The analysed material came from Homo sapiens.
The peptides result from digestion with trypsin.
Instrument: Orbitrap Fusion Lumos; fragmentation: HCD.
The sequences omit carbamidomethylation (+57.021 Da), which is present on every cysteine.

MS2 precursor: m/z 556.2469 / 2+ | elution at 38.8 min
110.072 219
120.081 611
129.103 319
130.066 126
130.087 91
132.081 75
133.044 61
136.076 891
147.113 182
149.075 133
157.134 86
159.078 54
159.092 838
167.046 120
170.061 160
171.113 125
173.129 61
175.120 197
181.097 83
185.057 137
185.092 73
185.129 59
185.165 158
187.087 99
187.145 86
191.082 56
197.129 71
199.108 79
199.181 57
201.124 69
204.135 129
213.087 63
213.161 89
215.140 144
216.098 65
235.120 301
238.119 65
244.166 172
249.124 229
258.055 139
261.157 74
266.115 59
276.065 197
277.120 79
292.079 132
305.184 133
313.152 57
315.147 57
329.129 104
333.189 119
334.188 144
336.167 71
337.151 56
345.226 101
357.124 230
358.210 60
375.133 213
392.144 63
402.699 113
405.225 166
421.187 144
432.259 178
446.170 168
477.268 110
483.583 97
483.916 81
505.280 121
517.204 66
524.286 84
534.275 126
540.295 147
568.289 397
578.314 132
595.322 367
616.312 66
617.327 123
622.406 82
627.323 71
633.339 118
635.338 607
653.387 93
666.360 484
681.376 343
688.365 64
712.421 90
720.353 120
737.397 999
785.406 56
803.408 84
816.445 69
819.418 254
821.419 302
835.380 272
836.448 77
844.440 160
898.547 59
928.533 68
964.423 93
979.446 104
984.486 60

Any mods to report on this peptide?
None to report.

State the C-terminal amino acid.
Lysine (K)

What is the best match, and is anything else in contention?
  FEDWLCNK 0.99

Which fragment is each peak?
159.092 Imm-W, 120.081 Imm-F, 129.103 y1-H2O, 835.380 y6, 249.124 a2, 147.113 y1, 421.187 y3, 534.275 y4, 720.353 y5, 964.423 y7, 130.087 y1-NH3, 277.120 b2, 261.157 y2, 392.144 b3, 133.044 Imm-C(cam)
Probably co-isolated: MCWQFNPK [z=2] - 244.166 y2, 292.079 b2, 358.210 y3, 505.280 y4, 633.339 y5, 819.418 y6, 979.446 y7